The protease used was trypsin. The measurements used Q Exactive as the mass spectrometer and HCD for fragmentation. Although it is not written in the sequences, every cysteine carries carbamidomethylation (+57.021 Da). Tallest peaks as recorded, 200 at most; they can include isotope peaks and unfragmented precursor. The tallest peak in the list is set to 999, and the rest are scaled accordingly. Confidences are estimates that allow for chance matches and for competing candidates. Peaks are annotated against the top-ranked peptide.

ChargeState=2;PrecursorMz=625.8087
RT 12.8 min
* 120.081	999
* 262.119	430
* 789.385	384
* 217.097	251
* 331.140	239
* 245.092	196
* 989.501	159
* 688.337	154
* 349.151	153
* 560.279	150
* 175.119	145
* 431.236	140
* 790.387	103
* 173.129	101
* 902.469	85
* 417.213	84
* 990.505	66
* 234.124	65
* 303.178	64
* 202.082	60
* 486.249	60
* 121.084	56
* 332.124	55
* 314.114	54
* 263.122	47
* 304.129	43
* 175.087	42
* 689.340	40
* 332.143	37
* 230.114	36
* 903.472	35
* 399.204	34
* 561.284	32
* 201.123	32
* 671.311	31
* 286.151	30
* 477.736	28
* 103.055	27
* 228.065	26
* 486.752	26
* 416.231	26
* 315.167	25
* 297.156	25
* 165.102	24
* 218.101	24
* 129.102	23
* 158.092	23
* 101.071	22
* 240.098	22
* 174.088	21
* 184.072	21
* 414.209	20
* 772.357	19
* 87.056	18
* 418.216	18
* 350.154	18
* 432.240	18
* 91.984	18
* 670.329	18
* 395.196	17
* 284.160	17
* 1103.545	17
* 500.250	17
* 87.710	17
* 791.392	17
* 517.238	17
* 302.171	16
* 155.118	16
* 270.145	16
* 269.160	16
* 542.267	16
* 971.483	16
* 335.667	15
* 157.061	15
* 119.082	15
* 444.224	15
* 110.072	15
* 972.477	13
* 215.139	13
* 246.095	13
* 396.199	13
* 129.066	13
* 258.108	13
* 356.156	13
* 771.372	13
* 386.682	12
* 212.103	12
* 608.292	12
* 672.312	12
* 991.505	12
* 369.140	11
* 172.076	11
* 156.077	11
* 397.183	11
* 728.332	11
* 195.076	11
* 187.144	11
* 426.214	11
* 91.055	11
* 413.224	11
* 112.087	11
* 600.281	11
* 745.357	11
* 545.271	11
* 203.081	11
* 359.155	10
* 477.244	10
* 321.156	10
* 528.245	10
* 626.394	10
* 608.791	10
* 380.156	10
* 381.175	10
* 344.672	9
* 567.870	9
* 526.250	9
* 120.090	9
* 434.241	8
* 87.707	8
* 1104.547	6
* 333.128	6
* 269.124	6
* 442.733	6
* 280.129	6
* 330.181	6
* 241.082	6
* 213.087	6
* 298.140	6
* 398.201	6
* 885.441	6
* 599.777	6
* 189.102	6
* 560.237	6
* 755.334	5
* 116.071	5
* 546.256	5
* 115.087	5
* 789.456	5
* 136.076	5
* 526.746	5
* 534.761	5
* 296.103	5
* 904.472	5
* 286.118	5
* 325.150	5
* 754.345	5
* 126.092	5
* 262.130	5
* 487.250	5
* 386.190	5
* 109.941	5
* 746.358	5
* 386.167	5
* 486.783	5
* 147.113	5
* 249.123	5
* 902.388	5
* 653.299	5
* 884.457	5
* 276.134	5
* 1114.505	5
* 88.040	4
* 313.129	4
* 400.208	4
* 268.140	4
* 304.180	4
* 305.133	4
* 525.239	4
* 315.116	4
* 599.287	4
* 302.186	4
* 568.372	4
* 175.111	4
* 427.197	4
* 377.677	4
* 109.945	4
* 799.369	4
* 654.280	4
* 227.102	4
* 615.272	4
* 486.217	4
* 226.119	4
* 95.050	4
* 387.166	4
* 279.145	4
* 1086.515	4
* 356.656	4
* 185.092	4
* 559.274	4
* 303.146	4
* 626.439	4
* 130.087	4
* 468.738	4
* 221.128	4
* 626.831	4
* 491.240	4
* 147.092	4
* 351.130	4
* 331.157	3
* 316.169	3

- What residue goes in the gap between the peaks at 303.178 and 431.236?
  It works out to 128.058, which fits glutamine (Q) (residue mass 128.059).

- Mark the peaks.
  175.119 y1 | 303.178 y2 | 431.236 y3 | 560.279 y4 | 688.337 y5 | 344.672 y5²⁺ | 789.385 y6 | 395.196 y6²⁺ | 902.469 y7 | 989.501 y8 | 1103.545 y9 | 262.119 b2 | 349.151 b3 | 158.092 y1-NH3 | 286.151 y2-NH3 | 413.224 y3-H2O | 414.209 y3-NH3 | 542.267 y4-H2O | 670.329 y5-H2O | 671.311 y5-NH3 | 335.667 y5-H2O²⁺ | 771.372 y6-H2O | 772.357 y6-NH3 | 386.190 y6-H2O²⁺ | 386.682 y6-NH3²⁺ | 884.457 y7-H2O | 885.441 y7-NH3 | 442.733 y7-H2O²⁺ | 971.483 y8-H2O | 486.249 y8-H2O²⁺ | 1086.515 y9-NH3 | 245.092 b2-NH3 | 331.140 b3-H2O | 332.124 b3-NH3 | 444.224 b4-H2O | 545.271 b5-H2O | 546.256 b5-NH3 | 234.124 a2 | 321.156 a3 | 173.129 int(SL-CO) | 174.088 int(NS-CO) | 184.072 int(NS-H2O) | 187.144 int(LT-CO) | 201.123 int(SL) | 202.082 int(NS) | 212.103 int(TQ-H2O) | 215.139 int(LT) | 230.114 int(TQ) | 240.098 int(QE-H2O) | 258.108 int(QE) | 284.160 int(SLT-H2O) | 297.156 int(NSL-H2O) | 302.171 int(SLT) | 315.167 int(NSL) | 359.155 int(TQE) | 386.167 int(QEQ) | 87.056 N immonium | 101.071 Q immonium | 112.087 R-NH3 immonium | 120.081 F immonium | 121.084 F immonium M+1 | 246.095 b2-NH3 M+1 | 263.122 b2 M+1 | 304.180 y2 M+1 | 316.169 int(NSL) M+1 | 332.143 b3-H2O M+1 | 333.128 b3-NH3 M+1 | 350.154 b3 M+1 | 432.240 y3 M+1 | 486.752 y8-H2O²⁺ M+1 | 487.250 y8-H2O²⁺ M+2 | 561.284 y4 M+1 | 672.312 y5-NH3 M+1 | 689.340 y5 M+1 | 790.387 y6 M+1 | 791.392 y6 M+2 | 903.472 y7 M+1 | 904.472 y7 M+2 | 990.505 y8 M+1 | 991.505 y8 M+2 | 1104.547 y9 M+1

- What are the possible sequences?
  1. FNSLTQEQQR (confident)

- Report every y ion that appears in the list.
  y1, y2, y3, y4, y5, y6, y7, y8 and y9.

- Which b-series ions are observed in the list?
  b2 and b3.

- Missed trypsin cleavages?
  No missed sites.

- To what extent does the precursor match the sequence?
  Error -1.8 ppm vs. calculated m/z 625.8098.